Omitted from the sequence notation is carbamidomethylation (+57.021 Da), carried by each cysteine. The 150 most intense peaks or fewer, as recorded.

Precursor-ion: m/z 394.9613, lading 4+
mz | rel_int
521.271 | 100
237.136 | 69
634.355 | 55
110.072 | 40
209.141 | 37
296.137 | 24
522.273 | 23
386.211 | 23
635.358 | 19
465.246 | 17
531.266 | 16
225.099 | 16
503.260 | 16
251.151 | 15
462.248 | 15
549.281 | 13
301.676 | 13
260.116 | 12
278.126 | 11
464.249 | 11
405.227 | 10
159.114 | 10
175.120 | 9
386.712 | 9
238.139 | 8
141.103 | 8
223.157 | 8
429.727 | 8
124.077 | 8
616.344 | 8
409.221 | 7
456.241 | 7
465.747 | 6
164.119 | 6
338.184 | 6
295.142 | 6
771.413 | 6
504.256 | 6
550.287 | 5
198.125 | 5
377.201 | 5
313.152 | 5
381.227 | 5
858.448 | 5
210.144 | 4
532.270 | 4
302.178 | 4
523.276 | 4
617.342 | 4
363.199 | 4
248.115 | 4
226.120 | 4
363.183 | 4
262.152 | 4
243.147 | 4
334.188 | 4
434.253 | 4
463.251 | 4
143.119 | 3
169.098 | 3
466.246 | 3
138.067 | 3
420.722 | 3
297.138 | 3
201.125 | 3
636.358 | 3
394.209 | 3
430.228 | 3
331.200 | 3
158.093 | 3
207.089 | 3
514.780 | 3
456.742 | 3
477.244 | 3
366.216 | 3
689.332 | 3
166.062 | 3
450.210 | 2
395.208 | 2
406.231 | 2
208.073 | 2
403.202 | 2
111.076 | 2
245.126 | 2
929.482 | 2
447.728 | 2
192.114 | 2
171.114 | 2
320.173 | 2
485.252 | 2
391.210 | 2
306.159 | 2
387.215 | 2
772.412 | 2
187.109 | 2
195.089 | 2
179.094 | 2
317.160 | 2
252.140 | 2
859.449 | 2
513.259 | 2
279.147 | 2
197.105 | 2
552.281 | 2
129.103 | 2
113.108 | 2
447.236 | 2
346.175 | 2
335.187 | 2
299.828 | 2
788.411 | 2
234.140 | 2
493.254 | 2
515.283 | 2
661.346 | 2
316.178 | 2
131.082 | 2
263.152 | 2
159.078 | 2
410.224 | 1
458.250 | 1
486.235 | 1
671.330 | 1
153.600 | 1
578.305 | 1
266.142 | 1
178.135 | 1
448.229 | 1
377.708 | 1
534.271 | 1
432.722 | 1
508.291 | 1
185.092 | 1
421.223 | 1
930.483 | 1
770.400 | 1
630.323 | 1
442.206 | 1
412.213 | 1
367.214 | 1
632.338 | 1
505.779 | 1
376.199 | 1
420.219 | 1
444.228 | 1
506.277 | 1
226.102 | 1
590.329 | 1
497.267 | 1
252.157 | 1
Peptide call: HVPAGSVASHLGTTSR
Probability correct: 99%
Close rivals: none in contention
Precursor mass error: +2.7 ppm; Matched intensity: 81%; From protein: Tumor necrosis factor ligand superfamily member 8 (TNFSF8, P32971); Location: 21-36; Residues whose order the peaks leave open: H1-V2
Peaks accounted for:
521.271 y(5)+
237.136 b(2)+
634.355 y(6)+
110.072 Imm-H
209.141 a(2)+
296.137 internal ASH
522.273 y(5)+ iso1
386.211 y(7)++
635.358 y(6)+ iso1
465.246 y(9)++
531.266 b(6)-H2O+
225.099 internal SH
503.260 y(5)-H2O+
251.151 internal HL
462.248 b(5)+
549.281 b(6)+
278.126 internal ASH-H2O
464.249 y(4)+
405.227 b(4)+
159.114 internal SV-CO
175.120 y(1)+
386.712 y(7)++ iso1
238.139 b(2)+ iso1
141.103 internal PA-CO
223.157 internal HL-CO
429.727 y(8)++
616.344 y(6)-H2O+
409.221 internal ASHL
456.241 y(9)-H2O++
465.747 y(9)++ iso1
338.184 internal SHL
771.413 y(7)+
550.287 b(6)+ iso1
313.152 internal PAGS
858.448 y(8)+
210.144 a(2)+ iso1
532.270 b(6)-H2O+ iso1
523.276 y(5)+ iso2
617.342 y(6)-H2O+ iso1
363.199 y(3)+
226.120 internal PAG
262.152 y(2)+
334.188 b(3)+
434.253 a(5)+
463.251 b(5)+ iso1
143.119 internal VA-CO
169.098 internal PA
466.246 y(9)++ iso2
420.722 y(8)-H2O++
297.138 internal ASH iso1
636.358 y(6)+ iso2
430.228 y(8)++ iso1
158.093 y(1)-NH3+
207.089 internal SH-H2O
514.780 y(10)++
456.742 y(9)-H2O++ iso1
395.208 internal VASH
406.231 b(4)+ iso1
111.076 Imm-H iso1
245.126 y(2)-NH3+
929.482 y(9)+
171.114 internal VA
320.173 internal SHL-H2O
387.215 y(7)++ iso2
772.412 y(7)+ iso1
187.109 internal SV
859.449 y(8)+ iso1
197.105 internal SH-CO
346.175 y(3)-NH3+
788.411 b(9)-H2O+
515.283 y(10)++ iso1
316.178 b(3)-H2O+
131.082 internal AS-CO
159.078 internal AS
410.224 internal ASHL iso1
266.142 b(6)-H2O++
421.223 y(8)-H2O++ iso1
930.483 y(9)+ iso1
505.779 y(10)-H2O++
506.277 y(10)-H2O++ iso1
226.102 internal SH iso1
252.157 internal HL iso1

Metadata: Taxon: Homo sapiens. Fragmentation was done with HCD.